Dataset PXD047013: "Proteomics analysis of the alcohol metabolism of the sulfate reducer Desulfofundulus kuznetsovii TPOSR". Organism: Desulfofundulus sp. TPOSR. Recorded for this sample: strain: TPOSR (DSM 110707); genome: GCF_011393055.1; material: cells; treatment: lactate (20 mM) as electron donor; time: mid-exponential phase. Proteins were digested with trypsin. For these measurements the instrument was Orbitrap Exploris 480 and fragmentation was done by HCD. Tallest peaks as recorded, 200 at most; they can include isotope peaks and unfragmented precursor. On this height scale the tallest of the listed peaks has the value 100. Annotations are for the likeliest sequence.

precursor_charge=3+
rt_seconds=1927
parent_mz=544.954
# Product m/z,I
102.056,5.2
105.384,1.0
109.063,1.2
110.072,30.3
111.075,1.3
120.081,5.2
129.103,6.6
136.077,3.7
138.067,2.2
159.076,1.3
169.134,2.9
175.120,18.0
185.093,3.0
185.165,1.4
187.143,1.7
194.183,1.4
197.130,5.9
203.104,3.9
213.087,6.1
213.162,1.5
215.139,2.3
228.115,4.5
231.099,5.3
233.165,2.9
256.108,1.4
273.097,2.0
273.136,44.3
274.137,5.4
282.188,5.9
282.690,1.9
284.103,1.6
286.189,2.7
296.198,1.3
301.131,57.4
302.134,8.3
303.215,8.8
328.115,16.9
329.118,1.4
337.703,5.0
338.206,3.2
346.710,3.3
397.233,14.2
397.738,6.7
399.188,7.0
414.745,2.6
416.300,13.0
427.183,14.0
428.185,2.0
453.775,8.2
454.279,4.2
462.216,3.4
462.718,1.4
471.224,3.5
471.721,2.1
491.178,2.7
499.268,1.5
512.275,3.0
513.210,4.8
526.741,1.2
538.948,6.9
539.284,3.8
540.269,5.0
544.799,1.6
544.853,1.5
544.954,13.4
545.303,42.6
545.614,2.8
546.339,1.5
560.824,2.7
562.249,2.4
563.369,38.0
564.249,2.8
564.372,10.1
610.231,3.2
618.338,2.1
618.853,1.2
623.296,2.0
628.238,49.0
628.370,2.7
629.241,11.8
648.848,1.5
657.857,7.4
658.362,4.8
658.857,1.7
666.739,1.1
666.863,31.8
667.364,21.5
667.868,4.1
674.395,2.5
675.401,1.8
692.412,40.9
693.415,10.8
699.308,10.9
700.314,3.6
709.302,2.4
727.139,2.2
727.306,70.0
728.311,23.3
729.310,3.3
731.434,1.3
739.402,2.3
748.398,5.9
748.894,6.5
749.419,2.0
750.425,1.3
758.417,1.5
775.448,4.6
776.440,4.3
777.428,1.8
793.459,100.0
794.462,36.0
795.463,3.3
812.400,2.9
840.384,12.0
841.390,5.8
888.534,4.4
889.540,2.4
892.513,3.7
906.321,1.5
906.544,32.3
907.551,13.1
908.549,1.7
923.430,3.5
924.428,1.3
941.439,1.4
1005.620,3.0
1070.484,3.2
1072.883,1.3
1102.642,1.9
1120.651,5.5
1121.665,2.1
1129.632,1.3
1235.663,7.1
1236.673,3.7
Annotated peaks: 563.369 y4, 282.188 y4++, 692.412 y5 +E, 346.710 y5++, 793.459 y6 +T, 397.233 y6++, 906.544 y7 +L, 453.775 y7++, 1005.620 y8 +V, 1120.651 y9 +D, 560.824 y9++, 1235.663 y10 +D, 618.338 y10++, 666.863 y11++ +P, 748.398 y12++ +Y, 499.268 y12+++, 301.131 b2 +HY, 513.210 b4 +PD, 628.238 b5 +D, 727.306 b6 +V, 840.384 b7 +L, 941.439 b8 +T, 471.224 b8++, 1070.484 b9 +E, 129.103 y1-H2O, 674.395 y5-H2O, 337.703 y5-H2O++, 775.448 y6-H2O, 776.440 y6-NH3, 888.534 y7-H2O, 1102.642 y9-H2O, 657.857 y11-H2O++, 739.402 y12-H2O++, 610.231 b5-H2O, 709.302 b6-H2O, 923.430 b8-H2O, 462.216 b8-H2O++, 526.741 b9-H2O++, 273.136 a2, 812.400 a7, 538.948 prec-H2O+++, 544.954 prec+++, 185.093 internal PD-CO, 185.165 internal VL-CO, 197.130 internal LT-H2O, 203.104 internal TE-CO, 213.087 internal PD, 213.162 internal VL, 215.139 internal LT, 231.099 internal TE, 328.115 internal PDD, 427.183 internal PDDV, 491.178 internal YPDD, 540.269 internal PDDVL, 102.056 imm. E, 110.072 imm. H, 120.081 imm. F, 136.077 imm. Y, 111.075 imm. H iso1, 274.137 a2 iso1, 282.690 y4++ iso1, 302.134 b2 iso1, 329.118 internal PDD iso1, 338.206 y5-H2O++ iso1, 397.738 y6++ iso1, 428.185 internal PDDV iso1, 454.279 y7++ iso1, 462.718 b8-H2O++ iso1, 539.284 prec-H2O+++ iso1, 564.372 y4 iso1, 629.241 b5 iso1, 658.362 y11-H2O++ iso1, 658.857 y11-H2O++ iso2, 667.364 y11++ iso1, 667.868 y11++ iso2, 675.401 y5-H2O iso1, 693.415 y5 iso1, 728.311 b6 iso1, 729.310 b6 iso2, 748.894 y12++ iso1, 794.462 y6 iso1, 795.463 y6 iso2, 841.390 b7 iso1, 889.540 y7-H2O iso1, 907.551 y7 iso1, 908.549 y7 iso2, 924.428 b8-H2O iso1, 1236.673 y10 iso1
ID: HYPDDVLTEFIK(fo)K, very weak, 35%
Measured neutral mass: 1631.840 Da